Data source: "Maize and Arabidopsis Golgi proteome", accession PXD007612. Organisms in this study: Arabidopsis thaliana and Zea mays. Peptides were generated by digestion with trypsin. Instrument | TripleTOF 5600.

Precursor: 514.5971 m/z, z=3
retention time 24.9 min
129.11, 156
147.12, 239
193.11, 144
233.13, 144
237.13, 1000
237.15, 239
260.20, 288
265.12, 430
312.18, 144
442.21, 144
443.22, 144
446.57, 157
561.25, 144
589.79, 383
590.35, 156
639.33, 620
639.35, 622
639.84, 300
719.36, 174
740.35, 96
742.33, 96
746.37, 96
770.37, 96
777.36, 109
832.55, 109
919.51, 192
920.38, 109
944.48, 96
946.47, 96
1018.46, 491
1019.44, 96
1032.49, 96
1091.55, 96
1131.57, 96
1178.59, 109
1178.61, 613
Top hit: TYVSGDSITKDDIK [fairly confident, 90%]
Explained intensity: 40%; Residues whose order the peaks leave open: T1-Y2, G5-D6, S7-D12
Fragment assignments:
a2: 237.13
y12^2: 639.33
b2: 265.12
y11^2: 589.79
y2: 260.20
y1: 147.12
y8: 919.51
y11: 1178.59
y10: 1091.55